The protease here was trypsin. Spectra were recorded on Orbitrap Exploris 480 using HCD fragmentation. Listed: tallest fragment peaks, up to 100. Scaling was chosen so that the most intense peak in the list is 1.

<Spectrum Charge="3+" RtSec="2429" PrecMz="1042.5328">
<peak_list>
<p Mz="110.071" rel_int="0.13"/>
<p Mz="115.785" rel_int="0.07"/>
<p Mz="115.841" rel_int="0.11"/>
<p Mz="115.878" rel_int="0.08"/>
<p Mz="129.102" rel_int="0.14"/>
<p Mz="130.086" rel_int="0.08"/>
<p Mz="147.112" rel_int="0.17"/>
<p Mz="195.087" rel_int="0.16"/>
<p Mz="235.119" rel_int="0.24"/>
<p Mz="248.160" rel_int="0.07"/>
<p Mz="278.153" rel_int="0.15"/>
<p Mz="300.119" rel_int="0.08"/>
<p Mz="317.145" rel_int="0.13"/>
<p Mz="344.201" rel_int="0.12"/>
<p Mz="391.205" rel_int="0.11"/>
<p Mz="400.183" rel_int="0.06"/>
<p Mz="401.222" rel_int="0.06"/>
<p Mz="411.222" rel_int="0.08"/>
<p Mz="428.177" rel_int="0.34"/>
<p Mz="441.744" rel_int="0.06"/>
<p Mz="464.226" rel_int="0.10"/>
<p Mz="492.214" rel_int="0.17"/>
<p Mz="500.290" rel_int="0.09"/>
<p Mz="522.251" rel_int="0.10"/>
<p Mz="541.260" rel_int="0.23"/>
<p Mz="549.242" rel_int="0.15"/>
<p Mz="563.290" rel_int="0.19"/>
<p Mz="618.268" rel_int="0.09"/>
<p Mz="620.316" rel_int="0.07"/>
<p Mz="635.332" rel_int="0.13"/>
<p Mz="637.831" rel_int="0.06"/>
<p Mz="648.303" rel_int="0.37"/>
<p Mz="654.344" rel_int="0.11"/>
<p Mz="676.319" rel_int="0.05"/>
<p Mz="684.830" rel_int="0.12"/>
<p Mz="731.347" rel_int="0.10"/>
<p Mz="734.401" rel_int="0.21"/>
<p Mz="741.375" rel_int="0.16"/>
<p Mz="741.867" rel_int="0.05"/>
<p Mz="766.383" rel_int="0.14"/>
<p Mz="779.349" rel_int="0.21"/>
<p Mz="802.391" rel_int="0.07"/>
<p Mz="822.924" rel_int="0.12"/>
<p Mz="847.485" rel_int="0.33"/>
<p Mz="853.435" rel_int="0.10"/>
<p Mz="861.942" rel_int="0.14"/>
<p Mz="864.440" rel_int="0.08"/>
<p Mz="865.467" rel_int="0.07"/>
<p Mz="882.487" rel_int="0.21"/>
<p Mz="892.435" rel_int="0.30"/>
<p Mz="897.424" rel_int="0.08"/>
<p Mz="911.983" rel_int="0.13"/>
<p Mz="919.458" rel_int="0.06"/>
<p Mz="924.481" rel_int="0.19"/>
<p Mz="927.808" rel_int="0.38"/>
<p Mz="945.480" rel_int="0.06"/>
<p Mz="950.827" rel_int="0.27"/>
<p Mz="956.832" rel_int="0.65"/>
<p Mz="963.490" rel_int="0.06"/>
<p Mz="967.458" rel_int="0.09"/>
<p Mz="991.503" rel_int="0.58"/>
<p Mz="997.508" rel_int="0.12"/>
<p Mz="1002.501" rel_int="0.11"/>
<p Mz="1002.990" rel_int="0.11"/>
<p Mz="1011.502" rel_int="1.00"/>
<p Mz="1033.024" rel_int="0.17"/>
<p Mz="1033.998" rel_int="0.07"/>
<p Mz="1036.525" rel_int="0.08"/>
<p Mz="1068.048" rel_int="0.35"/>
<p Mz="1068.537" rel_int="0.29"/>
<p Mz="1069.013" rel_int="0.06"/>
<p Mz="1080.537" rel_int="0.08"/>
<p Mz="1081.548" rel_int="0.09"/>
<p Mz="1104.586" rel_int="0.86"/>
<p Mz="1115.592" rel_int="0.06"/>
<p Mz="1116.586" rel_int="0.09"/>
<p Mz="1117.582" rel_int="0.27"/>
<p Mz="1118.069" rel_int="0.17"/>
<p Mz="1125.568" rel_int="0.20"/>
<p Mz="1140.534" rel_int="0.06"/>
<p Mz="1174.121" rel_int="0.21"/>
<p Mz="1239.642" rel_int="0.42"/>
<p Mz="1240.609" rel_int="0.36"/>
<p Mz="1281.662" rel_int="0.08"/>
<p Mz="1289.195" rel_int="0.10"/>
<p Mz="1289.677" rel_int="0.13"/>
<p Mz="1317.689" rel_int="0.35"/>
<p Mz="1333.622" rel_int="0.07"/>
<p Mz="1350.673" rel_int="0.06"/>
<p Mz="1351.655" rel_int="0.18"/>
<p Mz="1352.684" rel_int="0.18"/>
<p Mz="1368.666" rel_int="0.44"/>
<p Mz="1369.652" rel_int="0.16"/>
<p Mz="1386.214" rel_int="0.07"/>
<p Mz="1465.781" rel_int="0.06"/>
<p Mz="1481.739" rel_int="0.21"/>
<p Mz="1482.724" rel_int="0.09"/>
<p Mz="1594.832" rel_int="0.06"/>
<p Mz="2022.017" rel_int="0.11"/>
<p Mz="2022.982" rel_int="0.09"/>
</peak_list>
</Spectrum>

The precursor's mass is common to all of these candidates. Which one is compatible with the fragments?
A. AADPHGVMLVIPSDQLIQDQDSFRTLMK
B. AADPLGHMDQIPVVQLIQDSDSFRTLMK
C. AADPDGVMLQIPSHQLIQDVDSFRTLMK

A

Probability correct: 0.99
Assignments: 110.07 -> H immonium; 129.10 -> y1-H2O; 130.09 -> y1-NH3; 147.11 -> y1; 235.12 -> PH internal; 278.15 -> y2; 300.12 -> PSD internal; 344.20 -> VML internal; 401.22 -> GVML internal; 428.18 -> PSDQ internal; 441.74 -> y7²⁺; 464.23 -> a5; 492.21 -> b5; 522.25 -> PHGVM internal; 541.26 -> PSDQL internal; 549.24 -> b6; 563.29 -> y9²⁺; 620.32 -> a7; 635.33 -> PHGVML internal; 648.30 -> b7; 654.34 -> PSDQLI internal; 676.32 -> y11-NH3²⁺; 684.83 -> y11²⁺; 741.38 -> y12²⁺; 766.38 -> b15²⁺; 779.35 -> b8; 822.92 -> b16²⁺; 853.44 -> y14-NH3²⁺; 861.94 -> y14²⁺; 865.47 -> y7-NH3; 882.49 -> y7; 892.44 -> b9; 919.46 -> y15²⁺; 956.83 -> y25³⁺; 991.50 -> b10; 997.51 -> y8; 1002.50 -> y17-H2O²⁺; 1002.99 -> y17-NH3²⁺; 1011.50 -> y17²⁺; 1036.53 -> precursor-H2O³⁺; 1068.05 -> y18²⁺; 1104.59 -> b11; 1117.58 -> y19²⁺; 1125.57 -> y9; 1174.12 -> y20²⁺; 1239.64 -> y21²⁺; 1240.61 -> y10; 1317.69 -> y23²⁺; 1368.67 -> y11; 1386.21 -> y24²⁺; 1481.74 -> y12; 1594.83 -> y13; 2022.02 -> y17
Likely co-fragmented peptide: HGPYYIASLICGGPELYTK (2+), giving 195.09 -> b2; 248.16 -> y2; 411.22 -> y3; 618.27 -> b5; 731.35 -> b6; 802.39 -> b7; 864.44 -> y8; 967.46 -> y9; 1080.54 -> y10; 1115.59 -> b10